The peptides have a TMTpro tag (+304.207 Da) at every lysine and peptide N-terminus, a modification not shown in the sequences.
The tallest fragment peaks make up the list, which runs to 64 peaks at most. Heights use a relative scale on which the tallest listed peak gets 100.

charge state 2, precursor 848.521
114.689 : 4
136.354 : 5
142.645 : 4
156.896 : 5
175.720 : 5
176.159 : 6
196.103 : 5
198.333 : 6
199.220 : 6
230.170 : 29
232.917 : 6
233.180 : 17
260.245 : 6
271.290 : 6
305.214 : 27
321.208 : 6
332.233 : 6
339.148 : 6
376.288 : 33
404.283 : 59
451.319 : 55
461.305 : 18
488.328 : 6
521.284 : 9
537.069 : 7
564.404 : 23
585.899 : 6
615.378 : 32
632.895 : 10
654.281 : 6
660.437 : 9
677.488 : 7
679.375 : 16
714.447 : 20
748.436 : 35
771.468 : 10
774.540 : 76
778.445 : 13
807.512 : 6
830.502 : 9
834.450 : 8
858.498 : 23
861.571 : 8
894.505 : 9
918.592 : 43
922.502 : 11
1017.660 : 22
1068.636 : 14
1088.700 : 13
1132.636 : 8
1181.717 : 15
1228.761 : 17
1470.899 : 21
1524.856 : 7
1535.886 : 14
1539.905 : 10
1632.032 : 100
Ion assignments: 305.214 [intact tag], 376.288 [a1], 404.283 [b1], 451.319 [y1], 461.305 [b2], 564.404 [y2], 615.378 [b4-64], 677.488 [y3], 679.375 [b4], 714.447 [b5-64], 771.468 [b6-64], 774.540 [y4], 778.445 [b5], 858.498 [b7-64], 861.571 [y5], 894.505 [a7], 918.592 [y6], 922.502 [b7], 1017.660 [y7], 1068.636 [b9-64], 1088.700 [y8], 1132.636 [b9], 1181.717 [b10-64], 1228.761 [y10-64]
Proposed sequence: VGM(ox)AVGSPLLK - 99%
PTMs: oxidation on M3; Molecular formula: C64[13C]14H136N14[15N]4O20S; Share of listed intensity explained: 60%; Measured neutral mass: 1695.027 Da

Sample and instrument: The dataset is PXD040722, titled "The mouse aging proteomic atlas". Taxon: Mus musculus. Conditions of this sample: strain: C57BL/6J; genotype: wild type; mixed in run: ages 6, 15, 24 and 30 months. The proteins had been digested by trypsin. Instrument for these spectra: Orbitrap Fusion Lumos.